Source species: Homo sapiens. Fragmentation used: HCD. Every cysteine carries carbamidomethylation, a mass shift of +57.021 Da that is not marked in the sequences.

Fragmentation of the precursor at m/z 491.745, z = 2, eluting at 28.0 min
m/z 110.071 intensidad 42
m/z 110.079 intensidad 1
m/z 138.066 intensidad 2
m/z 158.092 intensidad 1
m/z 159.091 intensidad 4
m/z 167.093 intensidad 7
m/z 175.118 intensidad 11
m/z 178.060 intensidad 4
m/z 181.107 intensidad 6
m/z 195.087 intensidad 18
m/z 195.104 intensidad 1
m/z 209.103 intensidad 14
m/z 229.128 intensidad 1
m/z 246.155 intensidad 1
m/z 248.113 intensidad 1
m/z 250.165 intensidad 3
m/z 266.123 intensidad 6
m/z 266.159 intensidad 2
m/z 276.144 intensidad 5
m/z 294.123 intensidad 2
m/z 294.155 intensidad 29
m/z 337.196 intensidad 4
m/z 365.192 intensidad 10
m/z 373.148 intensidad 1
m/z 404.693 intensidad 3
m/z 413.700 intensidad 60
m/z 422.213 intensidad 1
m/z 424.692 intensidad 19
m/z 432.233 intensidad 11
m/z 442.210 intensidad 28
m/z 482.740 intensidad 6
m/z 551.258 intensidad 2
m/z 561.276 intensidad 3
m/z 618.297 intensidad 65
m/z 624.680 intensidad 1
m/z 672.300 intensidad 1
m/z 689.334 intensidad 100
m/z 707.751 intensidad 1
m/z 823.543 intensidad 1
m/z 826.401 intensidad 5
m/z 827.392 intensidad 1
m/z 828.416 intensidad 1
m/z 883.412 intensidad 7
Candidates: {"VGHAGEWAR": "99%"}
Explained intensity: 92%; Bonds covered: 8 of 8; From protein: DNA-3-methyladenine glycosylase (MPG, P29372); Residues: 264-272; Neutral mass: 981.475 Da
Labelled peaks:
110.071 Imm-H
158.092 y1-NH3
159.091 Imm-W
167.093 int. GH-CO
175.118 y1
181.107 int. HA-CO
195.087 int. GH
209.103 int. HA
229.128 y2-NH3
246.155 y2
266.123 int. GHA
266.159 a3
276.144 b3-H2O
294.155 b3
337.196 a4
365.192 b4
373.148 int. GEW
404.693 b8++
413.700 y7++
422.213 b5
432.233 y3
442.210 y8++
482.740 precursor-H2O++
551.258 b6
561.276 y4
618.297 y5
689.334 y6
826.401 y7
883.412 y8